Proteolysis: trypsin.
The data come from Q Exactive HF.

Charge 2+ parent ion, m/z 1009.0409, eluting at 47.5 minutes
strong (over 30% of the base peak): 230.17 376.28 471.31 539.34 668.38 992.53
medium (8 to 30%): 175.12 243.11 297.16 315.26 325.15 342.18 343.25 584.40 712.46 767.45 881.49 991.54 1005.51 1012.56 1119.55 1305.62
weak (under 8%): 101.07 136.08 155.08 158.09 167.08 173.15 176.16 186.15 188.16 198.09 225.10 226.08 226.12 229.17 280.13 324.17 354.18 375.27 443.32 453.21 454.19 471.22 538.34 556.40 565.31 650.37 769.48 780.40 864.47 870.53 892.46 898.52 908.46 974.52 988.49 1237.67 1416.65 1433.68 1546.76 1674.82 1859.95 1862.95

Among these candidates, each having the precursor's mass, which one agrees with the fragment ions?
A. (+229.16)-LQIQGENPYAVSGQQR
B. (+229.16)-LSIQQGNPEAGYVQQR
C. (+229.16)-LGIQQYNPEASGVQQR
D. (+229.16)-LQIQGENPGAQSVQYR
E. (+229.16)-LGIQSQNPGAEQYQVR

D fits best. Ion matches (b and y): 15 for A, 3 for B, 4 for C, 18 for D and 4 for E.

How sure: very strong
Identified fragments:
* 230.17 = cleaved tag
* 471.31 = b2
* 343.25 = b1
* 1005.51 = y9
* 1012.56 = b7
* 584.40 = b3
* 175.12 = y1
* 315.26 = a1
* 712.46 = b4
* 1305.62 = y12
* 1119.55 = y10
* 881.49 = b6-NH3
* 898.52 = b6
* 443.32 = a2
* 354.18 = internal-PGAQ
* 556.40 = a3
* 1433.68 = y13
* 769.48 = b5
* 101.07 = immonium Q
* 1546.76 = y14
* 158.09 = y1-NH3
* 870.53 = a6
* 1674.82 = y15
* 1416.65 = y13-NH3
* 988.49 = y9-NH3
* 908.46 = y8
* 136.08 = immonium Y
* 780.40 = y6
* 565.31 = y4
* 1237.67 = b10
* 226.12 = internal-PGA